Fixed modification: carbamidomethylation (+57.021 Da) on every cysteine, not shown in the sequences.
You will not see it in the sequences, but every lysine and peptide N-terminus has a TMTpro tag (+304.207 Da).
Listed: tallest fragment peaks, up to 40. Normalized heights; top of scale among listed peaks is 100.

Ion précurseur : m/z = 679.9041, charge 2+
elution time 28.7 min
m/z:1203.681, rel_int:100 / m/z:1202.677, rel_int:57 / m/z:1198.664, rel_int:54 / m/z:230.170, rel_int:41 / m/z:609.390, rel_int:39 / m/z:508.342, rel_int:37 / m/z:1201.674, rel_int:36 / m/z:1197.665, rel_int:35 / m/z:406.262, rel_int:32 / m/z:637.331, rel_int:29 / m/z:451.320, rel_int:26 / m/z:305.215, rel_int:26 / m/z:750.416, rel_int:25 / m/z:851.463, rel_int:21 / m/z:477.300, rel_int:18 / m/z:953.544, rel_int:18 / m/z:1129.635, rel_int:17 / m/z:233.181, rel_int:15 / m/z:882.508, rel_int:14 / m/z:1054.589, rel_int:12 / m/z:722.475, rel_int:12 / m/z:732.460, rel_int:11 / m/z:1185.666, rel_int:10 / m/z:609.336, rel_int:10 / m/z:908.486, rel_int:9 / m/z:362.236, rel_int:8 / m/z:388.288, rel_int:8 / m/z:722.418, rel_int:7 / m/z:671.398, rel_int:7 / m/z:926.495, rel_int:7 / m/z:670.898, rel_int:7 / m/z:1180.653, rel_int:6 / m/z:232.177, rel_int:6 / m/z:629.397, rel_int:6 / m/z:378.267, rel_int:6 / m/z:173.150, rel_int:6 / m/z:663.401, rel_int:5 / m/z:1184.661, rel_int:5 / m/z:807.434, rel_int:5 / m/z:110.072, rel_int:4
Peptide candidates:
  TACLTGK (confident, 99%)
Share of listed intensity explained: 43%; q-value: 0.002; Species: Homo sapiens; Specificity: one end was not made by the enzyme; Residues the ladder does not order: none
Ion assignments:
ion	m/z
whole tag	305.215
a1	378.267
b1	406.262
y1	451.320
b2	477.300
y2	508.342
a3	609.336
y3	609.390
b3	637.331
p-18^2+	670.898
p-18^2+ M+1	671.398
a4	722.418
y4	722.475
b4	750.416
b5	851.463
y5	882.508
b6	908.486
y6	953.544

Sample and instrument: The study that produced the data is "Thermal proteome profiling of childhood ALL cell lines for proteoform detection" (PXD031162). Source organism: Homo sapiens. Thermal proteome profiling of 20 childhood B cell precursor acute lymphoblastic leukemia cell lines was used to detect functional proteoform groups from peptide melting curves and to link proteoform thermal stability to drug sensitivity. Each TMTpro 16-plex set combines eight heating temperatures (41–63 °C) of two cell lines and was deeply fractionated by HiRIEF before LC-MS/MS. Recorded for this sample: material: cells; health: childhood B cell precursor acute lymphoblastic leukemia; extract: soluble protein after heat treatment; fraction: 57. Enzymatic digestion was performed using trypsin. Which instrument and fragmentation? Q Exactive HF and HCD.